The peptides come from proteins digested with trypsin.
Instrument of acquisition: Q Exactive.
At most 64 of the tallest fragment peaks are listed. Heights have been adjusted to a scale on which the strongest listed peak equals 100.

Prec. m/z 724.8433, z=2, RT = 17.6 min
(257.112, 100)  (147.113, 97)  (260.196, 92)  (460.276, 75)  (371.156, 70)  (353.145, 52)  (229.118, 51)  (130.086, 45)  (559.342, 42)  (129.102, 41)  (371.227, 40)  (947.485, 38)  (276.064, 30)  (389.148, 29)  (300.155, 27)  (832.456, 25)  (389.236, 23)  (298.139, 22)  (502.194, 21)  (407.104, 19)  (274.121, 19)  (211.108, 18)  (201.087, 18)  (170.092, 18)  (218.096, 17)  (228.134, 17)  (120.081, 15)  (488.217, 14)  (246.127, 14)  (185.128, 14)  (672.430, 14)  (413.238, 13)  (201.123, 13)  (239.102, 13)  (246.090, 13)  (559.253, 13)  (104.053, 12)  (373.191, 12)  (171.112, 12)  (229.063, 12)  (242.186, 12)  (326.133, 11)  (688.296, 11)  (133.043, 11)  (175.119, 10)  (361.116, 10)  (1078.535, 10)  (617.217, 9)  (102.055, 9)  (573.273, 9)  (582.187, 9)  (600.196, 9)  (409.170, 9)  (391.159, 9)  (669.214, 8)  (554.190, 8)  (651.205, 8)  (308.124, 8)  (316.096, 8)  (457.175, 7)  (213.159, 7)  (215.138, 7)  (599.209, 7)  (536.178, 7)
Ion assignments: 147.113 [y1] | 260.196 [y2] | 389.236 [y3] | 460.276 [y4] | 559.342 [y5] | 672.430 [y6] | 832.456 [y7] | 947.485 [y8] | 1078.535 [y9] | 257.112 [b2] | 371.156 [b3] | 502.194 [b4] | 617.217 [b5] | 129.102 [y1-H2O] | 130.086 [y1-NH3] | 242.186 [y2-H2O] | 371.227 [y3-H2O] | 239.102 [b2-H2O] | 353.145 [b3-H2O] | 599.209 [b5-H2O] | 600.196 [b5-NH3] | 229.118 [a2] | 171.112 [VA internal] | 201.087 [AE internal] | 213.159 [IV internal] | 218.096 [NM-CO internal] | 228.134 [LN internal] | 246.090 [NM internal] | 246.127 [C[Carbamidomethyl]I-CO internal] | 274.121 [C[Carbamidomethyl]I internal] | 276.064 [DC[Carbamidomethyl] internal] | 300.155 [VAE internal] | 361.116 [NMD internal] | 373.191 [C[Carbamidomethyl]IV internal] | 389.148 [DC[Carbamidomethyl]I internal] | 407.104 [MDC[Carbamidomethyl] internal] | 413.238 [IVAE internal] | 488.217 [DC[Carbamidomethyl]IV internal] | 102.055 [immonium E] | 104.053 [immonium M] | 133.043 [immonium C(cam)]
Peptide: [Formyl]-DLNMDC[Carbamidomethyl]IVAEIK, 0.85
PTMs: formylation on the N-terminus and carbamidomethylation on C6
Chemical formula: C60H101N15O22S2
Precursor mass error: +2.3 ppm
Bonds covered: 10 of 11
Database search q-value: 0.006
Order taken from the database: D1-L2